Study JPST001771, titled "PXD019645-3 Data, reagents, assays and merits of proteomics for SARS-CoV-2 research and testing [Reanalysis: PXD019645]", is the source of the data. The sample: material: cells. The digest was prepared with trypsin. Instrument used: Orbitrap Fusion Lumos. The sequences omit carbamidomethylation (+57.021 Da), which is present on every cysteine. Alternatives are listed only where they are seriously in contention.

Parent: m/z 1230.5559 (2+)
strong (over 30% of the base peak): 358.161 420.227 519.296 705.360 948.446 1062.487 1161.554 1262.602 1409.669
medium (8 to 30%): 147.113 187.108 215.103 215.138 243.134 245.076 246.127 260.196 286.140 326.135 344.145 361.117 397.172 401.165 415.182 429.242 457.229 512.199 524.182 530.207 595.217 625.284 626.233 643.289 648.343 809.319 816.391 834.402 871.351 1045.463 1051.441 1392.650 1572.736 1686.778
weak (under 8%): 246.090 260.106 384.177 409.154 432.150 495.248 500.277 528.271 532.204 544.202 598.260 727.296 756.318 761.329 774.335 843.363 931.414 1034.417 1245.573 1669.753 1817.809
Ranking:
- LEDVADMNYFTVNNEGEVCIK - 0.99
Calculated mass: 2459.0985 Da
Intensity explained: 87%
Precursor neutral mass: 2459.097 Da
Stretches of unproven order: L1-E2
Identified fragments: y1 147.113; internal DV-28 187.108; internal DV 215.103; a2 215.138; b2 243.134; internal ED 245.076; internal MN 246.090; internal VC 260.106; y2 260.196; internal DVA 286.140; internal EDV-18 326.135; internal EDV 344.145; b3 358.161; internal DMN 361.117; internal DVAD 401.165; internal MNY 409.154; internal EDVA 415.182; y3 420.227; b4 457.229; y4 519.296; internal DMNY 524.182; b5 528.271; b6-18 625.284; b6 643.289; y5 648.343; y6 705.360; b7-18 756.318; b7 774.335; y7-18 816.391; y7 834.402; b8-17 871.351; y8-17 931.414; y8 948.446; b9-17 1034.417; y9-17 1045.463; b9 1051.441; y9 1062.487; y10 1161.554; y11-17 1245.573; y11 1262.602; y12-17 1392.650; y12 1409.669; y13 1572.736; y14-17 1669.753; y14 1686.778; y15 1817.809